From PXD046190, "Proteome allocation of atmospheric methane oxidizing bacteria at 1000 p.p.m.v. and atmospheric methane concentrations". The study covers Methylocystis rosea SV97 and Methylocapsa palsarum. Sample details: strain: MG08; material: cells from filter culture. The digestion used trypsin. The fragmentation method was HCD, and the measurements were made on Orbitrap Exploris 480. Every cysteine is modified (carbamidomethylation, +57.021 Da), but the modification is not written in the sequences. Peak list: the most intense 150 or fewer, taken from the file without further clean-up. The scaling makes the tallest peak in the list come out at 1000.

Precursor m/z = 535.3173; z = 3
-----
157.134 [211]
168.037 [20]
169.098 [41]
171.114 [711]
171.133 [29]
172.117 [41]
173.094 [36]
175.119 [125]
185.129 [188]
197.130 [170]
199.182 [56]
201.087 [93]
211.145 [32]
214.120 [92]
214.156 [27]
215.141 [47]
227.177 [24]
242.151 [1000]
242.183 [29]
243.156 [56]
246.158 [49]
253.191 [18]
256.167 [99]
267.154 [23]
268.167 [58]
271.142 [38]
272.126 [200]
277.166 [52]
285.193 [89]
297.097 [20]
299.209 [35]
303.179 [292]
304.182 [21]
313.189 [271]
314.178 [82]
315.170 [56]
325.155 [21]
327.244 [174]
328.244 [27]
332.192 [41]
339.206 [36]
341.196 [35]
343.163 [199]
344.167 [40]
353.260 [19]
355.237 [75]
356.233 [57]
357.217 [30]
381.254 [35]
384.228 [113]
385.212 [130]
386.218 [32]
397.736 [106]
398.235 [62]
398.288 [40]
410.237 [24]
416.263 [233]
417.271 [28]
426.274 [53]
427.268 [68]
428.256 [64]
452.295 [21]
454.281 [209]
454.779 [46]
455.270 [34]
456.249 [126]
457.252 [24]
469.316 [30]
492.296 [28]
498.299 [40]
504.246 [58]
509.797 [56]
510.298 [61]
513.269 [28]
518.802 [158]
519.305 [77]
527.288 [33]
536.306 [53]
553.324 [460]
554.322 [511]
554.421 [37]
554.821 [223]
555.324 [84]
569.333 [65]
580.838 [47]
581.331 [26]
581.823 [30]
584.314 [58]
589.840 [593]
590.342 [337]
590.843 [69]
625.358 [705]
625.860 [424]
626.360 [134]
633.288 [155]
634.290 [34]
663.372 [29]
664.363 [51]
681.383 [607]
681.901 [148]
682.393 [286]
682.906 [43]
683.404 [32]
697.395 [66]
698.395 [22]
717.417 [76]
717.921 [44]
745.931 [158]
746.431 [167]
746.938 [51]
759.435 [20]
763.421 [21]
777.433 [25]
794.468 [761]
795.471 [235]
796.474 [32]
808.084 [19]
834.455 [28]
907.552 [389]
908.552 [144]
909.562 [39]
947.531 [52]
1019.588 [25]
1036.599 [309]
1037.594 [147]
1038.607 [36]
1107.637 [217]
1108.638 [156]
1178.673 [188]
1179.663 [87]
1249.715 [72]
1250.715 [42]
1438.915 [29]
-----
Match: LGALAAAEIIQHIGAR [confident, 99%]
Mods: none
Molecular formula: C71H122N22O20
Calculated monoisotopic mass: 1602.9206 Da
Precursor mass error: +5.9 ppm
From protein: Adenosine kinase (SAMN05444581_109117, A0A1I4A6S0)
Residues: 302-317
Precursor neutral mass: 1602.930 Da
Order not fixed by the main ion series: none
Peak identities:
ion	m/z
y1	175.119
y2	246.158
y3	303.179
y4	416.263
y5	553.324
y5²⁺	277.166
y6	681.383
y6²⁺	341.196
y7	794.468
y7²⁺	397.736
y8	907.552
y8²⁺	454.281
y9	1036.599
y9²⁺	518.802
y10	1107.637
y10²⁺	554.322
y11	1178.673
y11²⁺	589.840
y12	1249.715
y12²⁺	625.358
y13²⁺	681.901
y14²⁺	717.417
y15²⁺	745.931
b2	171.114
b3	242.151
b4	355.237
b5	426.274
b8	697.395
y6-NH3	664.363
y9-H2O²⁺	509.797
y11-H2O²⁺	580.838
y11-NH3²⁺	581.331
a3	214.156
a4	327.244
int(AL-CO)	157.134
int(AE-CO)	173.094
int(AL)	185.129
int(II-CO)	199.182
int(AE)	201.087
int(AAA)	214.120
int(II)	227.177
int(ALA)	256.167
int(AAE)	272.126
int(GALA)	313.189
int(AAAE)	343.163
int(AAEI)	385.212
int(IIQH)	492.296
b2 isotope	172.117
b3 isotope	243.156
y3 isotope	304.182
a4 isotope	328.244
int(AAAE) isotope	344.167
int(AAEI) isotope	386.218
y7²⁺ isotope	398.235
y8²⁺ isotope	454.779
y9-H2O²⁺ isotope	510.298
y9²⁺ isotope	519.305
y10²⁺ isotope	554.821
y10²⁺ 2nd isotope	555.324
y11²⁺ isotope	590.342
y11²⁺ 2nd isotope	590.843
y12²⁺ isotope	625.860
y12²⁺ 2nd isotope	626.360
b8 isotope	698.395
y14²⁺ isotope	717.921
y15²⁺ isotope	746.431
y15²⁺ 2nd isotope	746.938
y7 isotope	795.471
y7 2nd isotope	796.474
y8 isotope	908.552
y8 2nd isotope	909.562
y9 isotope	1037.594
y9 2nd isotope	1038.607
y10 isotope	1108.638
y12 isotope	1250.715